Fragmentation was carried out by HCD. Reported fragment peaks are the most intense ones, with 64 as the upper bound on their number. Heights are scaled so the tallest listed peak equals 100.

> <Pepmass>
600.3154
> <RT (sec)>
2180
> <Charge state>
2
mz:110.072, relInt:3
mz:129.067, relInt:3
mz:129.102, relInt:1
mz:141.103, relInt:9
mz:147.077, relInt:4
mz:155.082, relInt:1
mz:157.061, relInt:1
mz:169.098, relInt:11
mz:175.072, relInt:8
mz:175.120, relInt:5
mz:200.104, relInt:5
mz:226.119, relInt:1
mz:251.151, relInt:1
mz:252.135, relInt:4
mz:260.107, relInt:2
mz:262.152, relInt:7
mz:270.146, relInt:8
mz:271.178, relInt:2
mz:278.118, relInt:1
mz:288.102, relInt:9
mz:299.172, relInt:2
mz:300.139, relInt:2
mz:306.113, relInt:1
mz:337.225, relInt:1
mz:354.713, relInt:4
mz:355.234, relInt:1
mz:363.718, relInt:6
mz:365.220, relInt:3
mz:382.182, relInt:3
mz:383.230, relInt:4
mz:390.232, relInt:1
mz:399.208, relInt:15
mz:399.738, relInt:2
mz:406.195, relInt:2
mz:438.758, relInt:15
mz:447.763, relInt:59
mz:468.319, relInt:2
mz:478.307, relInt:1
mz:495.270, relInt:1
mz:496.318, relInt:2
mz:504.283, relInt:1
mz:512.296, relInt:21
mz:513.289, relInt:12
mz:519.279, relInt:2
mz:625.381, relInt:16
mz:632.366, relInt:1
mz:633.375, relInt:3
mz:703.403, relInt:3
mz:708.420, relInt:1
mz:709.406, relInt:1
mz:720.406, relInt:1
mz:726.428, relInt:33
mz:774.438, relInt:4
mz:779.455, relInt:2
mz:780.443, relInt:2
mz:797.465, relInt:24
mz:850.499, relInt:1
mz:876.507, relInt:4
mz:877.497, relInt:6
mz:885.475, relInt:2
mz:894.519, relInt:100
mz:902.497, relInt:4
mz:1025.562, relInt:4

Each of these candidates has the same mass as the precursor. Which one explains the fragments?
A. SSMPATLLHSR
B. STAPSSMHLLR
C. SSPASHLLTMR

Which one? A, SSMPATLLHSR. Tally of matched b and y ions: 14 for A, 1 for B and 5 for C.

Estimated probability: 99%
Marked peaks: 110.07 = imm(H), 141.10 = int(PA-CO), 147.08 = a2, 157.06 = b2-H2O, 169.10 = int(PA), 175.07 = b2, 175.12 = y1, 251.15 = int(LH), 252.14 = int(PAT-H2O), 262.15 = y2, 270.15 = int(PAT), 278.12 = a3, 288.10 = b3-H2O, 300.14 = int(MPA), 306.11 = b3, 354.71 = y6-H2O^2, 363.72 = y6^2, 382.18 = y3-NH3, 383.23 = int(PATL), 390.23 = y7-H2O^2, 399.21 = y3, 438.76 = y8-H2O^2, 447.76 = y8^2, 495.27 = y4-NH3, 496.32 = int(PATLL), 504.28 = y9-H2O^2, 512.30 = y4, 513.29 = y9^2, 625.38 = y5, 633.38 = int(PATLLH), 708.42 = y6-H2O, 709.41 = y6-NH3, 726.43 = y6, 779.46 = y7-H2O, 780.44 = y7-NH3, 797.47 = y7, 876.51 = y8-H2O, 877.50 = y8-NH3, 894.52 = y8, 1025.56 = y9